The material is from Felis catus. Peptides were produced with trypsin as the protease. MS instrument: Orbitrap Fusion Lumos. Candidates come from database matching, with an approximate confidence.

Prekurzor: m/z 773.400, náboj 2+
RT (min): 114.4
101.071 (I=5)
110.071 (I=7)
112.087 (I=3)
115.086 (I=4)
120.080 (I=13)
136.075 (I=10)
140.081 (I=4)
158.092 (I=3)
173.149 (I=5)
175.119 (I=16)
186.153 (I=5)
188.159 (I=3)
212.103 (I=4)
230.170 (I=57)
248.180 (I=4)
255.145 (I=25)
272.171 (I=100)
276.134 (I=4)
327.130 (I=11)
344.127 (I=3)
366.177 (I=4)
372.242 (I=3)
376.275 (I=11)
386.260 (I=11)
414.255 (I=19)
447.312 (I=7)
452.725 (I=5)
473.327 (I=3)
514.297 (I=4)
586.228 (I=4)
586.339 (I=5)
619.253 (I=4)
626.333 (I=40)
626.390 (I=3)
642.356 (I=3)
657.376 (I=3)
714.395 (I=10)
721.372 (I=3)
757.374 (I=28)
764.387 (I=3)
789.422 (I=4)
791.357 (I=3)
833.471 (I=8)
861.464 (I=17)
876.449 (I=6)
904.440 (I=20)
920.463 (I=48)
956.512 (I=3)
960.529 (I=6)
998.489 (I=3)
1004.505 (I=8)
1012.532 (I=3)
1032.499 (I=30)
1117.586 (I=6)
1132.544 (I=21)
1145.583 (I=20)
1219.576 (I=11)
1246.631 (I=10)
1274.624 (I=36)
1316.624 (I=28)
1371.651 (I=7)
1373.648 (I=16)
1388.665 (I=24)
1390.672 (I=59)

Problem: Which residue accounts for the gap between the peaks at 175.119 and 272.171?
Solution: The step is 97.052; proline (P) has residue mass 97.053 and matches it.

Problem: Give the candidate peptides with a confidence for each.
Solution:
1. [+229.1629]-PSPDMFQLEPR | 0.99

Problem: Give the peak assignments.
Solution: 101.071 immonium Q, 112.087 immonium R-NH3, 120.080 immonium F, 158.092 y1-NH3, 175.119 y1, 230.170 whole tag, 255.145 y2-NH3, 272.171 y2, 276.134 int. FQ, 344.127 int. PDM, 386.260 a2, 414.255 b2, 514.297 y4, 619.253 int. PDMFQ, 626.333 b4, 642.356 y5, 757.374 b5, 764.387 p-H2O^2+, 789.422 y6, 876.449 a6, 904.440 b6, 920.463 y7, 1004.505 a7, 1032.499 b7, 1117.586 a8, 1132.544 y9, 1145.583 b8, 1219.576 y10, 1246.631 a9, 1274.624 b9

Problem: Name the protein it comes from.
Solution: Cadherin domain-containing protein (CDH16, A0ABI7W4K3), residues 175 to 185.

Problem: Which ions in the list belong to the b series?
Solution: b2, b4, b5, b6, b7, b8 and b9.

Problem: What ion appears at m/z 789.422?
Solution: m/z 789.422 = y6; the last 6 residues (FQLEPR), charge 1+.